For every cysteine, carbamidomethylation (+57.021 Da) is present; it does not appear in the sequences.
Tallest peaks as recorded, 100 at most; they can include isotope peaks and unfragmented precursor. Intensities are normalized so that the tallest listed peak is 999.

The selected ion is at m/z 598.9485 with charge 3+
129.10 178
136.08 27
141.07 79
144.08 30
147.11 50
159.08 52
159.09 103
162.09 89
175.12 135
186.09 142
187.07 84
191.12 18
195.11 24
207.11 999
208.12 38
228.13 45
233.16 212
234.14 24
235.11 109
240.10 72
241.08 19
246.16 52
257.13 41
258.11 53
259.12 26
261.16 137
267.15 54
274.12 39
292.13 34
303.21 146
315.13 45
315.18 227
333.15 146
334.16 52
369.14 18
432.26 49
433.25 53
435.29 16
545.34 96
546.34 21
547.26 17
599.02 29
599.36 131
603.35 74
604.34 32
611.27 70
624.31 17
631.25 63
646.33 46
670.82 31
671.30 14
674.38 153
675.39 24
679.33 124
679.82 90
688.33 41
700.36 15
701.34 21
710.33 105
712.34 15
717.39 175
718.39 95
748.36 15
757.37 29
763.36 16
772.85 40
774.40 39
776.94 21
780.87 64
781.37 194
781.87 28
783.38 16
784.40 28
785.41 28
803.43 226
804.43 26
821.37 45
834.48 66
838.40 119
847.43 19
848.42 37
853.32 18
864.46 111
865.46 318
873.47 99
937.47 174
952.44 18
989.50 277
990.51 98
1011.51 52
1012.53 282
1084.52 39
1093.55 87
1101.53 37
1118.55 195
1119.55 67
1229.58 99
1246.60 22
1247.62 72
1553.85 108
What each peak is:
* 175.12 = y1 +R
* 303.21 = y2 +K
* 432.26 = y3 +E
* 545.34 = y4 +L
* 674.38 = y5 +E
* 803.43 = y6 +E
* 989.50 = y7 +W
* 1118.55 = y8 +E
* 1246.60 = y9 +Q
* 780.87 = y12++ +GEQ
* 235.11 = b2 +SF
* 292.13 = b3 +G
* 785.41 = y6-H2O
* 1101.53 = y8-NH3
* 1229.58 = y9-NH3
* 679.33 = y10-NH3++
* 274.12 = b3-H2O
* 207.11 = a2
* 159.09 = imm(W)
* 208.12 = a2 13C
* 546.34 = y4 13C
* 675.39 = y5 13C
* 804.43 = y6 13C
* 990.51 = y7 13C
* 1119.55 = y8 13C
Candidate sequences:
1. SFGEQQEWEELEKR (confidence 0.99)
Modified residues: none
Precursor mass error: +0.9 ppm
Explained intensity: 38%
Cleavages seen: 11 of 13
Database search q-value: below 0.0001
From protein: HAM1-like N-terminal domain-containing protein (SMACR_08338, A0A8S8ZQS4)
Location: 306-319
Residues whose order the peaks leave open: S1-F2, E4-Q5

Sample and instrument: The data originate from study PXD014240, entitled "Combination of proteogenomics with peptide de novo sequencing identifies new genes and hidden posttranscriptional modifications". The sample material stems from Sordaria macrospora. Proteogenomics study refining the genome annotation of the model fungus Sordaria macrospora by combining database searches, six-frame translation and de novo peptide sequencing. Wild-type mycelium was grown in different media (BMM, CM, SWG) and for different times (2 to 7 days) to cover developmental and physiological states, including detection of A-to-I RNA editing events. Conditions of this sample: strain: R19027 (wild type); genotype: wild type; genome: PRJNA391581; material: mycelium; time: 7 days; medium: BMM liquid medium; method: trypsin digestion, pH 8. Enzymatic digestion was performed using trypsin.